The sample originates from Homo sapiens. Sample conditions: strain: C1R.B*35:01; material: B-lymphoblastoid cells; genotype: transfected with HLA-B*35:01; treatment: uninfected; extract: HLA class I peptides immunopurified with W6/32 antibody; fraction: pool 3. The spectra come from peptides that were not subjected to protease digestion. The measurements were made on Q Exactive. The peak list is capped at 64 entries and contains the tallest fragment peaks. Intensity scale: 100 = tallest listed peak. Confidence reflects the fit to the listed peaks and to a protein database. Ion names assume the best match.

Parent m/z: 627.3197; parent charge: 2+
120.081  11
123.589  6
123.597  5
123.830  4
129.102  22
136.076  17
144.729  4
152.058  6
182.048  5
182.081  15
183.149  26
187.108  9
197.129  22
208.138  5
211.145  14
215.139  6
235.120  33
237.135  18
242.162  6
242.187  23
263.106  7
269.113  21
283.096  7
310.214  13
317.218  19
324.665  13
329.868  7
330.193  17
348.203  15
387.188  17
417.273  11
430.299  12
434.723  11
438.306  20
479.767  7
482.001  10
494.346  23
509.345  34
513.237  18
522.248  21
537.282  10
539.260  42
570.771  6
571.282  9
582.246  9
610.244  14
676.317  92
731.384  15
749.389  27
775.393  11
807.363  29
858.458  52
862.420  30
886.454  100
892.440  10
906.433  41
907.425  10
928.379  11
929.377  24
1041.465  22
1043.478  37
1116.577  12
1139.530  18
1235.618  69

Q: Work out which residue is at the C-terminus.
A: Tyrosine, symbol Y.

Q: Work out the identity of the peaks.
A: b8 at 886.45, a8 at 858.46, y8 at 906.43, y7 at 807.36, b7 at 749.39, a2 at 183.15, y9^2+ at 522.25, y2 at 269.11, Y immonium at 136.08, b3-H2O at 330.19, y1 at 182.08, b7-H2O at 731.38, b3 at 348.20, b2 at 211.15, b8-H2O^2+ at 434.72, y10^2+ at 570.77

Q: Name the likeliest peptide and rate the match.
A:
* LPHVTSNHVSY: 99%

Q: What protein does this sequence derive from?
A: F-box only protein 10 (FBXO10, Q9UK96), residues 657 to 667.